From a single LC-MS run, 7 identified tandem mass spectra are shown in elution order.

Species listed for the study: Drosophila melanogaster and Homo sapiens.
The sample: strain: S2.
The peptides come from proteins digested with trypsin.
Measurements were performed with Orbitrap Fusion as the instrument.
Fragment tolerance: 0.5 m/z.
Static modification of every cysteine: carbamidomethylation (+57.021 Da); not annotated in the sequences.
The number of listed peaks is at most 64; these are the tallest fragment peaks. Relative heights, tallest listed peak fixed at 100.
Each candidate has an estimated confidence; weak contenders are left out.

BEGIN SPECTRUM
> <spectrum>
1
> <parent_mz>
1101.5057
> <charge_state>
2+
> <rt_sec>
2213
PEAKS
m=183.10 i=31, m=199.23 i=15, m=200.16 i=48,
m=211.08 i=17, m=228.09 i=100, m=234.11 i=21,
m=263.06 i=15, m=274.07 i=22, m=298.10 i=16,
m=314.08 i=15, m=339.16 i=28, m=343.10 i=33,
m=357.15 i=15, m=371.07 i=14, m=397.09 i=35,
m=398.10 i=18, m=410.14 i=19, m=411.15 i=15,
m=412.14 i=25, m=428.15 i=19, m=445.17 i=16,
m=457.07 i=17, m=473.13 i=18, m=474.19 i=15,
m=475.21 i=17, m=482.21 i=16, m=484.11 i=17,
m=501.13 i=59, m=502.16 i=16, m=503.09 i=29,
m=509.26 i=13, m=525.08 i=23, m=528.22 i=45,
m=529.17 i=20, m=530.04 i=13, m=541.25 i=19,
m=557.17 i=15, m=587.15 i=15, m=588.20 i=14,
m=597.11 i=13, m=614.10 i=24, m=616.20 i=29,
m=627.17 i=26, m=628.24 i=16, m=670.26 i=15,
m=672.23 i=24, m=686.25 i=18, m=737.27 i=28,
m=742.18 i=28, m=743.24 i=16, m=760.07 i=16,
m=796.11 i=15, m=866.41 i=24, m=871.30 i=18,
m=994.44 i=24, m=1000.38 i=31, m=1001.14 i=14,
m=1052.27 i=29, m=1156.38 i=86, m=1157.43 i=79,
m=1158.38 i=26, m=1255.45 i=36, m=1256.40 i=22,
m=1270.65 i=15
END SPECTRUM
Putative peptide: NLDCIMSIVGVEEDVMYSK
P(correct): 0.99
Alternative assignments: none close
Monoisotopic mass: 2201.0054 Da
Mass error: -3.9 ppm
Fragment ions: 200.16 (a2), 211.08 (b2-NH3), 228.09 (b2), 234.11 (y2), 343.10 (b3), 397.09 (y3), 503.09 (b4), 528.22 (y4), 529.17 (y4 13C), 616.20 (b5), 627.17 (y5), 742.18 (y6), 743.24 (y6 13C), 871.30 (y7), 1000.38 (y8), 1156.38 (y10), 1157.43 (y10 13C), 1255.45 (y11), 1256.40 (y11 13C)

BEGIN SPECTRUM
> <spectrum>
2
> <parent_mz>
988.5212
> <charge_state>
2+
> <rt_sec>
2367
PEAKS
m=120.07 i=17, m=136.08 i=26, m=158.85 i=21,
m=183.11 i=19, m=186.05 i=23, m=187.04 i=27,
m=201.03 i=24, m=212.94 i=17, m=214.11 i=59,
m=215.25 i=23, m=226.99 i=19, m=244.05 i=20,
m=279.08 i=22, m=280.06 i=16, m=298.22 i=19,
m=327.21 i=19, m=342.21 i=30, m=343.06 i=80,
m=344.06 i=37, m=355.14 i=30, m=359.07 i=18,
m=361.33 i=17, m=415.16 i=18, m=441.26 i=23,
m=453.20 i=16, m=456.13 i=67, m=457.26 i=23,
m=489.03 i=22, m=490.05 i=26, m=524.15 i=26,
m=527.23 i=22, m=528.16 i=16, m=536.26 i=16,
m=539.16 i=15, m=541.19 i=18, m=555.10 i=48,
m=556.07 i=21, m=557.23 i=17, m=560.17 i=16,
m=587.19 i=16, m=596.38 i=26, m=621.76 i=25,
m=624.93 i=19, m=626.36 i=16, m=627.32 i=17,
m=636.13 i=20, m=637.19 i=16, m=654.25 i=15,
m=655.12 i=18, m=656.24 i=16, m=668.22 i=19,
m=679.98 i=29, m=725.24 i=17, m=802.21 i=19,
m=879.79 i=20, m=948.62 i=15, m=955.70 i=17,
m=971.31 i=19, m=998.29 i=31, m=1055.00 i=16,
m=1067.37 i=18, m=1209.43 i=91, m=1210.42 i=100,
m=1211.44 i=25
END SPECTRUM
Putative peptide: NVEIVVIPDAAIFAMMSR
P(correct): 0.90
Alternative assignments: none close
Monoisotopic mass: 1975.0271 Da
Mass error: +0.4 ppm
Fragment ions: 120.07 (immonium F), 186.05 (a2), 214.11 (b2), 244.05 (y2-H2O), 343.06 (b3), 456.13 (b4), 457.26 (b4 13C), 524.15 (y4), 527.23 (a5), 555.10 (b5), 556.07 (b5 13C), 626.36 (a6), 654.25 (b6), 725.24 (y6-NH3), 1209.43 (y11)

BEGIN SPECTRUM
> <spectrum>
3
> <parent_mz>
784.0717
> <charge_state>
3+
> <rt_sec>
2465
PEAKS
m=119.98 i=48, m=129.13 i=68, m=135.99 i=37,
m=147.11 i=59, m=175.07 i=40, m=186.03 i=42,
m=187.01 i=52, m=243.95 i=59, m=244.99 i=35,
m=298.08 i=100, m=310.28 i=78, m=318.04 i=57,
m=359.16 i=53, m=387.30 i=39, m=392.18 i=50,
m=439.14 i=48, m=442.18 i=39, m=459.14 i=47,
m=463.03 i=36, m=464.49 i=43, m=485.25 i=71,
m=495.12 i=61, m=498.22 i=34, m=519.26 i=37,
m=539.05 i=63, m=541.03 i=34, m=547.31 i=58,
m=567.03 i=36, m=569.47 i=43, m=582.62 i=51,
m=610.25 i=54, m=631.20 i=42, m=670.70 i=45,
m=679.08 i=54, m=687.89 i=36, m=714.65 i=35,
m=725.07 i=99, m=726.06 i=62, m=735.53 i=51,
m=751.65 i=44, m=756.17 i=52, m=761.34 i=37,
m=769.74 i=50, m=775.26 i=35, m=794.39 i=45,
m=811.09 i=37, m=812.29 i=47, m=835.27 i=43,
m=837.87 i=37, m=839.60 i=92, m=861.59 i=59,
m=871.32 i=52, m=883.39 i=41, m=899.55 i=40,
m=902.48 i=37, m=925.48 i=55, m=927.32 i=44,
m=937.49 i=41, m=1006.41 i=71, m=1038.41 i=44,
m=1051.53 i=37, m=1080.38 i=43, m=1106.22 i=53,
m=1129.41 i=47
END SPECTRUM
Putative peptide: AMDLSGTLIPAELQALWTEYK
P(correct): 0.90
Alternative assignments: none close
Monoisotopic mass: 2349.1926 Da
Mass error: +0.3 ppm
Fragment ions: 129.13 (y1-H2O), 135.99 (immonium Y), 147.11 (y1), 175.07 (a2), 310.28 (y2), 318.04 (b3), 439.14 (y3), 725.07 (y12²⁺), 837.87 (y14²⁺), 839.60 (y6), 902.48 (b9), 1038.41 (y8)

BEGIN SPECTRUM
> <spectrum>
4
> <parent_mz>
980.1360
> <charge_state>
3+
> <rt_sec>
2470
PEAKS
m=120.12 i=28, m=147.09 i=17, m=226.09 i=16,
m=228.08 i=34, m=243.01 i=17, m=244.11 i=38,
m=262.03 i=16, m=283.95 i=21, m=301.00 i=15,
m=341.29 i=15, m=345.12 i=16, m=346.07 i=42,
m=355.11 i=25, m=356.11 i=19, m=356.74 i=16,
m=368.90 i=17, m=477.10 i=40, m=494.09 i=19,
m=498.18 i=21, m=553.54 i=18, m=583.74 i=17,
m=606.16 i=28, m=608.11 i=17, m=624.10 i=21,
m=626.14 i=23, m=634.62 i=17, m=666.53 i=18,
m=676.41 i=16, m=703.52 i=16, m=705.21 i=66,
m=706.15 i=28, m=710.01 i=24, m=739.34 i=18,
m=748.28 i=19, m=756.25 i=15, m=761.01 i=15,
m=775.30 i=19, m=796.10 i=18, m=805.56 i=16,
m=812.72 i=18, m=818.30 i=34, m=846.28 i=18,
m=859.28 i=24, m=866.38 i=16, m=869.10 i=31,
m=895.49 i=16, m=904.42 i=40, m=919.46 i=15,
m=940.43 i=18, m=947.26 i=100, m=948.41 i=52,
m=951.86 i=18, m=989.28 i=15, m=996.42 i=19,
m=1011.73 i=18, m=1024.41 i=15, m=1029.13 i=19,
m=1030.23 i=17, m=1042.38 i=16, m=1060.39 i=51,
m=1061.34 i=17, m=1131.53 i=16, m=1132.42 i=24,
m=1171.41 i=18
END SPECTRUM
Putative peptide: LNFFGEDPDKMEALEAAIEIVEMGGGR
P(correct): 0.90
Alternative assignments: none close
Monoisotopic mass: 2937.3888 Da
Mass error: -0.9 ppm
Fragment ions: 120.12 (immonium F), 228.08 (b2), 346.07 (y4), 477.10 (y5), 606.16 (y6), 666.53 (y13²⁺), 705.21 (y7), 706.15 (y7 13C), 818.30 (y8), 869.10 (b15²⁺), 895.49 (b16-H2O²⁺), 904.42 (b16²⁺), 947.26 (y9), 948.41 (y9 13C), 996.42 (b18²⁺), 1042.38 (y10-H2O), 1060.39 (y10), 1061.34 (y10 13C), 1131.53 (y11)

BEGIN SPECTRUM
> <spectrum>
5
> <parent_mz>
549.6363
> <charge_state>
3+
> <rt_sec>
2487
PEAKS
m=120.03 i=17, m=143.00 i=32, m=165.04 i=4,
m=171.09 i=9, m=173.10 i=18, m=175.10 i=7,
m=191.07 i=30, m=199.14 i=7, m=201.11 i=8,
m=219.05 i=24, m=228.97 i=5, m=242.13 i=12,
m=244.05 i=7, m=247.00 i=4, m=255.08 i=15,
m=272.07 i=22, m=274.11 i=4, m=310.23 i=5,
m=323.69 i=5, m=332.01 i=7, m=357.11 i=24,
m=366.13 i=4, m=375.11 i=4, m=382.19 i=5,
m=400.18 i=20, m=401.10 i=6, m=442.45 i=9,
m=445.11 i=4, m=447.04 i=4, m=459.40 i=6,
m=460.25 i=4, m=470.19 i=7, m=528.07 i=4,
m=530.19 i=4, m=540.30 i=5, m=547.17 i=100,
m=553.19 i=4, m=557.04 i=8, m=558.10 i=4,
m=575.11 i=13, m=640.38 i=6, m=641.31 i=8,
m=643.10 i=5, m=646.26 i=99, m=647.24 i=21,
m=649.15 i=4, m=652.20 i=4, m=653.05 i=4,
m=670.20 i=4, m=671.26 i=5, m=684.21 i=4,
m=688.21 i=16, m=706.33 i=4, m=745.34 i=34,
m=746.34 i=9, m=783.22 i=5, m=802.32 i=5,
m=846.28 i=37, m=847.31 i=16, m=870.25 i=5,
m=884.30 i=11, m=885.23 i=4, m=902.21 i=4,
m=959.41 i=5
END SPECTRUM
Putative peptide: SMIQDLLTVVFQPR
P(correct): 0.99
Alternative assignments: none close
Monoisotopic mass: 1645.8862 Da
Mass error: +0.6 ppm
Fragment ions: 120.03 (immonium F), 175.10 (y1), 191.07 (a2), 219.05 (b2), 255.08 (y2-NH3), 272.07 (y2), 274.11 (y4²⁺), 332.01 (b3), 400.18 (y3), 530.19 (y4-NH3), 547.17 (y4), 575.11 (b5), 646.26 (y5), 647.24 (y5 13C), 670.20 (b6-H2O), 671.26 (b6-NH3), 688.21 (b6), 745.34 (y6), 746.34 (y6 13C), 846.28 (y7), 847.31 (y7 13C), 884.30 (b8-H2O), 885.23 (b8-H2O 13C), 959.41 (y8)

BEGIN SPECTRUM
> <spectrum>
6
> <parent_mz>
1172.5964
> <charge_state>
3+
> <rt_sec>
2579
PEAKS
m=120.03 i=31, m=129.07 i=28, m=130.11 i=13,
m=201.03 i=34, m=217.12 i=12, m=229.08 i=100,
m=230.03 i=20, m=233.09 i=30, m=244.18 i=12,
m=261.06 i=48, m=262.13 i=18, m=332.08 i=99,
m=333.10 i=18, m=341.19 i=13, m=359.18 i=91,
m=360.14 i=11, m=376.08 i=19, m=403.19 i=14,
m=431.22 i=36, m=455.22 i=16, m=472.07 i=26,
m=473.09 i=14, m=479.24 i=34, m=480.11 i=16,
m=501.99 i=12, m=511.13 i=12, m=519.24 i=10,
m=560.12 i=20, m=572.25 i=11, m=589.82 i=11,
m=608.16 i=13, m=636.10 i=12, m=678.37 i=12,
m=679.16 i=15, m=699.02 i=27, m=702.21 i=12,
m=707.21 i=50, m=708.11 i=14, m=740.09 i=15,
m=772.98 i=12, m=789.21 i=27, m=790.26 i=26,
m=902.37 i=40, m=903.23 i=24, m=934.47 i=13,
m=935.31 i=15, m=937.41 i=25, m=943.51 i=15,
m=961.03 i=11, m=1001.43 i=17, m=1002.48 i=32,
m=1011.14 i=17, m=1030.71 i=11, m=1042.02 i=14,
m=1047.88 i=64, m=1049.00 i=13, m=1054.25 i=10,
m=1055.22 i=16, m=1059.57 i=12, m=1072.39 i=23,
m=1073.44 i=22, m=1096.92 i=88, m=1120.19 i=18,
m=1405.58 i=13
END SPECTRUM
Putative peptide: VEFPYAPQNDDELELKVDDIIAVISTELPDK
P(correct): 0.99
Alternative assignments: none close
Monoisotopic mass: 3514.7607 Da
Mass error: +1.9 ppm
Fragment ions: 120.03 (immonium F), 129.07 (y1-H2O), 201.03 (a2), 229.08 (b2), 359.18 (y3), 360.14 (y3 13C), 376.08 (b3), 455.22 (y4-NH3 or b4-H2O), 472.07 (y4), 608.16 (a5), 636.10 (b5), 702.21 (y6), 707.21 (b6), 708.11 (b6 13C), 789.21 (y7), 902.37 (y8), 903.23 (y8 13C), 935.31 (y17²⁺), 937.41 (y25³⁺), 961.03 (y26³⁺), 1001.43 (y9), 1072.39 (y10), 1096.92 (y29³⁺), 1405.58 (b12 or y25²⁺)

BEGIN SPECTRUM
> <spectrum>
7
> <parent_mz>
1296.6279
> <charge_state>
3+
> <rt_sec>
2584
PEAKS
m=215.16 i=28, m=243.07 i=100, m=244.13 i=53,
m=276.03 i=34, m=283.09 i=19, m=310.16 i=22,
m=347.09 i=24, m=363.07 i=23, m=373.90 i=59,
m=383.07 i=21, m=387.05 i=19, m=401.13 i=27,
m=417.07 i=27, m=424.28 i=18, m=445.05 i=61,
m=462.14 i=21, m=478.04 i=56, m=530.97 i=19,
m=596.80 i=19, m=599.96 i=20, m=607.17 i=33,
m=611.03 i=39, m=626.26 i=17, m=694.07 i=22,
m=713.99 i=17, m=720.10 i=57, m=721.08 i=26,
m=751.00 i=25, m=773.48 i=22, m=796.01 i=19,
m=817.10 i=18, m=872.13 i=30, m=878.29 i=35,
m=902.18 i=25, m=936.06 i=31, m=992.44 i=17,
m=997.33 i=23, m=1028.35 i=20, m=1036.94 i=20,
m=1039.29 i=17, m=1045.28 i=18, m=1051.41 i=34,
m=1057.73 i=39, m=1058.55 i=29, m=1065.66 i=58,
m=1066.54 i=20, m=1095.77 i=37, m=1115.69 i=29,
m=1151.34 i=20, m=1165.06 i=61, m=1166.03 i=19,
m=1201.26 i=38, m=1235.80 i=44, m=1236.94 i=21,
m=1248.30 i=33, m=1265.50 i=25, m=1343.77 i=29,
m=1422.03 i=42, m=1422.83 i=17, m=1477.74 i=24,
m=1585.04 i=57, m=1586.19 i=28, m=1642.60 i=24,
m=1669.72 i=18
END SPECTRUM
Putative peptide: IEMACDPTQSADVAAVVMQEGLAHVCLITASMTLVR
P(correct): 0.90
Alternative assignments: none close
Monoisotopic mass: 3886.8760 Da
Mass error: -3.6 ppm
Fragment ions: 243.07 (b2), 310.16 (y5²⁺), 373.90 (b3), 387.05 (y3), 417.07 (a4), 445.05 (b4), 720.10 (b6), 721.08 (b6 13C), 751.00 (y13²⁺), 817.10 (b7), 878.29 (y8), 936.06 (y17²⁺), 1028.35 (b9-H2O), 1065.66 (y19²⁺), 1165.06 (y21²⁺), 1235.80 (y23²⁺), 1422.03 (y27²⁺), 1585.04 (y30²⁺), 1642.60 (b16-NH3 or y31²⁺)